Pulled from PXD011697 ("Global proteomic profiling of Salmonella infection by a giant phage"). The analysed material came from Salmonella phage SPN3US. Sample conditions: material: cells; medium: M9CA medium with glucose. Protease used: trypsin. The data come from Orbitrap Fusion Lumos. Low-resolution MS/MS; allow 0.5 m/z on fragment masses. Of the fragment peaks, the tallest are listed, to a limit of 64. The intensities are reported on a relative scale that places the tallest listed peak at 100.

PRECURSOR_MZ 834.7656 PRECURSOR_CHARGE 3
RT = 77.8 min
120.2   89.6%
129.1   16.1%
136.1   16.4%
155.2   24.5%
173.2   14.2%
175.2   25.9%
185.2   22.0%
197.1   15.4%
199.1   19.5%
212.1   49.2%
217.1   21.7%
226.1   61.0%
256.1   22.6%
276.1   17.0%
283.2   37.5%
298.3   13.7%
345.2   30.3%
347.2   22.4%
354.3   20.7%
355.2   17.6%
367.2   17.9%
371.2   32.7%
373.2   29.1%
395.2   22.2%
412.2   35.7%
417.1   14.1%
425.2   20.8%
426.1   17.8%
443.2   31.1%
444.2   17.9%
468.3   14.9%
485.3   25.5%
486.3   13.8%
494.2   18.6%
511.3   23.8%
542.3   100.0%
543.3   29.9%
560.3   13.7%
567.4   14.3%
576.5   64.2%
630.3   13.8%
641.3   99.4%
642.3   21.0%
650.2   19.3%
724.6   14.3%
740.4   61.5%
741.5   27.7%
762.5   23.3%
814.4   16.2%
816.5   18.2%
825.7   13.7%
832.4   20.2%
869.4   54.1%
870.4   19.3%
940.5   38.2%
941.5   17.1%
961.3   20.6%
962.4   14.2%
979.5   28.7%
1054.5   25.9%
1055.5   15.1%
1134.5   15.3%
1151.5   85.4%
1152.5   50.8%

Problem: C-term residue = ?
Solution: R (arginine).

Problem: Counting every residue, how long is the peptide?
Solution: Peptide length = 24 residues.

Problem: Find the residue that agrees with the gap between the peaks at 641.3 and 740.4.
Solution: The interval measures 99.1 and matches valine (V), residue mass 99.1.

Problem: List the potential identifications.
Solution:
1. IATTVM[Oxidation]QAFPGAFPNAEVVGNPVR [99%]

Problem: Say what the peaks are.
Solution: y1+ at 175.2 | y3+ at 371.2 | y4+ at 485.3 | y5+ at 542.3 | y6+ at 641.3 | y7+ at 740.4 | y8+ at 869.4 | y9+ at 940.5 | y10+ at 1054.5 | y11+ at 1151.5 | y11++ at 576.5 | y15++ at 762.5 | b2+ at 185.2 | b8+ at 832.4 | b9+ at 979.5 | b8-H2O+ at 814.4 | b5-H2O+ or y4-NH3+ at 468.3 | immonium F at 120.2 | y5+ iso1 at 543.3 | y6+ iso1 at 642.3 | y7+ iso1 at 741.5 | y8+ iso1 at 870.4 | y9+ iso1 at 941.5 | y10+ iso1 at 1055.5 | y11+ iso1 at 1152.5

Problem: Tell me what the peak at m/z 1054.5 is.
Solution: That's y10+ at m/z 1054.5, in other words the last 10 residues (NAEVVGNPVR), charge 1+.

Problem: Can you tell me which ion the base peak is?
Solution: That peak, m/z 542.3, is y5+: the last 5 residues (GNPVR), charge 1+.

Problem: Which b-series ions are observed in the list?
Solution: b2, b8 and b9.